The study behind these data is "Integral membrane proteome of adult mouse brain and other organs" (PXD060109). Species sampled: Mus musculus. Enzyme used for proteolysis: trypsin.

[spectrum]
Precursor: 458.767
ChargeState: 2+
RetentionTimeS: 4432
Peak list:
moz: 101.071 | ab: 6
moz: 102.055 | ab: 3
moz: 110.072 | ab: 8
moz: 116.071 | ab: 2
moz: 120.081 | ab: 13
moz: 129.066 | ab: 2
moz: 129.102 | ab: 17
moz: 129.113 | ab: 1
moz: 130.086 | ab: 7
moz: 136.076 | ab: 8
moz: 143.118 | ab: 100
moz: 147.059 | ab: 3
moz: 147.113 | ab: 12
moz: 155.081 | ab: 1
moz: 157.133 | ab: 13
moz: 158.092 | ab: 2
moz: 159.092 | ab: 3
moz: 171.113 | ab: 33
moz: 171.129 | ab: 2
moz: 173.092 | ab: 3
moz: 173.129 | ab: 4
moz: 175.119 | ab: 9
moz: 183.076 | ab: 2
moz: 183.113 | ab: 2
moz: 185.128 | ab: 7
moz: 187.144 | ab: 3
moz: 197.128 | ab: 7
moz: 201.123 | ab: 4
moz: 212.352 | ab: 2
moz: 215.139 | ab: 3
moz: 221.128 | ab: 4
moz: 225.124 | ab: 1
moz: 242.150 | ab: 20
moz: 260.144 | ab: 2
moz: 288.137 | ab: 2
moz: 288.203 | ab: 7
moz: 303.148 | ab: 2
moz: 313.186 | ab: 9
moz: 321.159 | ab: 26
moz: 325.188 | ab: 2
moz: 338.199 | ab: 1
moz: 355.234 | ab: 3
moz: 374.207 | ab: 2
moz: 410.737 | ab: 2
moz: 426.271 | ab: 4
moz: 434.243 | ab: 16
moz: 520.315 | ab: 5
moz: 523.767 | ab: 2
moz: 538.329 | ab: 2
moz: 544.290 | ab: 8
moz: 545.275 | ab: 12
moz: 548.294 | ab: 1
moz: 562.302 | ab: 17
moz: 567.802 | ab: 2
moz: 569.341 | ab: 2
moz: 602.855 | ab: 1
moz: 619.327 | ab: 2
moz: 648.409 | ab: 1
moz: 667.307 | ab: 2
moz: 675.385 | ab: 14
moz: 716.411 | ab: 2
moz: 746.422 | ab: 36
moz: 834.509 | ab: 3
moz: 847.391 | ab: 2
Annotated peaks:
147.113 → y1 +K
321.159 → y2 +C[+71.0371]
434.243 → y3 +L
562.302 → y4 +Q
675.385 → y5 +L
338.199 → y5^2
746.422 → y6 +A
171.113 → b2 +GI
242.150 → b3 +A
355.234 → b4 +L
129.102 → y1-H2O
130.086 → y1-NH3
303.148 → y2-H2O
544.290 → y4-H2O
545.275 → y4-NH3
143.118 → a2
157.133 → internal IA-CO
185.128 → internal IA
260.144 → internal LC[+71.0371]-CO
288.137 → internal LC[+71.0371]
313.186 → internal ALQ
426.271 → internal IALQ
101.071 → Imm-Q
Assignment: GIALQLC[+71.0371]K
ID confidence: 0.90
PTMs: propionamide on C7
Elemental formula: C40H73N11O11S
Share of listed intensity explained: 74%
Bond coverage: 6 of 7
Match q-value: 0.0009
From protein: Dehydrogenase/reductase SDR family member 1 (Dhrs1, Q99L04)
Measured neutral mass: 915.519 Da
Residues whose order the peaks leave open: G1-I2